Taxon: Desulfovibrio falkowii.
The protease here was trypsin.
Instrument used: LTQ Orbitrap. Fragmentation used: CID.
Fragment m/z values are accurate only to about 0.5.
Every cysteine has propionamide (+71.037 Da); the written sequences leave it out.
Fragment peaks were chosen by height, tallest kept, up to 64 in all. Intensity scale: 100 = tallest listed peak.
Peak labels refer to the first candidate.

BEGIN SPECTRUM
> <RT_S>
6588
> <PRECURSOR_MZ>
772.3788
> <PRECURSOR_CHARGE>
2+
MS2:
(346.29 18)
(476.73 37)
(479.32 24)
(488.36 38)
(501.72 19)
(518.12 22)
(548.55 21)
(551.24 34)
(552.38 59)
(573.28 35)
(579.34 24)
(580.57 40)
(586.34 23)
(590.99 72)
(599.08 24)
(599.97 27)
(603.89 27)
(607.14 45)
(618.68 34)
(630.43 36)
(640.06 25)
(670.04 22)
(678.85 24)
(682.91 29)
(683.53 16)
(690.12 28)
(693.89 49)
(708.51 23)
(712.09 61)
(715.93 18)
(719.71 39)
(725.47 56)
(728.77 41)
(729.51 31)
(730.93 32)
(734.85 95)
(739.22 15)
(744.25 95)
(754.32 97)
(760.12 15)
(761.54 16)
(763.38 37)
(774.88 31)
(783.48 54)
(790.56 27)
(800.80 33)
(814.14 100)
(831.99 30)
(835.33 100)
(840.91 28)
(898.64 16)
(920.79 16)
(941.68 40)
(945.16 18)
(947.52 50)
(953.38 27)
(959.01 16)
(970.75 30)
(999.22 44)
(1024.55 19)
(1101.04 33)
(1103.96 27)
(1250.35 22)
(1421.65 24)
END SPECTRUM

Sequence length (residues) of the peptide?
The peptide has 15 residues.

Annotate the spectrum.
599.08 is y5+ | 712.09 is y6+ +I | 783.48 is y7+ +A | 953.38 is y9+ +VA | 1024.55 is y10+ +A | 590.99 is b6+ | 690.12 is b7+ +V | 831.99 is b9+ +AA | 945.16 is b10+ +I | 618.68 is b12++ +YK | 814.14 is b9-H2O+ | 763.38 is precursor-H2O++

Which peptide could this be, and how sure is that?
TMTDAAVAAIYKAAM(ox)
Confidence: firm, 99%
Other possibilities: -

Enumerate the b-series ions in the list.
b6, b7, b9, b10 and b12.